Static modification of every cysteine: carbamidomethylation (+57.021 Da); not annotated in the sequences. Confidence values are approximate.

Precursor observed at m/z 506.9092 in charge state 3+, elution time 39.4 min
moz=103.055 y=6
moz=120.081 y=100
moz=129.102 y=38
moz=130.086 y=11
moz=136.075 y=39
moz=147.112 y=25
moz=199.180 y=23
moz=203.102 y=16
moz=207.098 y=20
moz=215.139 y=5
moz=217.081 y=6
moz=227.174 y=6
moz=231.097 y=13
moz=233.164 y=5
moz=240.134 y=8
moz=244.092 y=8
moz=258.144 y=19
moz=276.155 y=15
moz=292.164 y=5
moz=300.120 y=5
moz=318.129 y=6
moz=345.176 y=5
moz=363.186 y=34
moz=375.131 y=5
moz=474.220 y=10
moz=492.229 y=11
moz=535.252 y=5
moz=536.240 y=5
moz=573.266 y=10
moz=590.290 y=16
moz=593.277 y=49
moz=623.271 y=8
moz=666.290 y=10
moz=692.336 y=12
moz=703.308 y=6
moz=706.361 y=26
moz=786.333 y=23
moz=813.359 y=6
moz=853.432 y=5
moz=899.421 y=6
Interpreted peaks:
147.112	y1 +K
276.155	y2 +E
363.186	y3 +S
492.229	y4 +E
593.277	y5 +T
706.361	y6 +I
853.432	y7 +F
292.164	b2 +YK
535.252	b4 +EN
666.290	b5 +M
813.359	b6 +F
129.102	y1-H2O
130.086	y1-NH3
258.144	y2-H2O
345.176	y3-H2O
474.220	y4-H2O
203.102	TE-CO internal
215.139	IT internal
217.081	ES internal
231.097	TE internal
244.092	EN internal
300.120	TES-H2O internal
318.129	TES internal
375.131	ENM internal
120.081	imm(F)
136.075	imm(Y)
Plausible peptides:
1. YKENMFITESEK: 0.99
Theoretical neutral mass: 1517.7072 Da | Precursor error: -0.9 ppm | Explained intensity: 76% | Bonds covered: 9 of 11

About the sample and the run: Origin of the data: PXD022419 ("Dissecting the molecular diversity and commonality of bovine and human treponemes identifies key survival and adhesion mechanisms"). Sample details: material: cell pellet. Protease: trypsin. MS instrument: Q Exactive.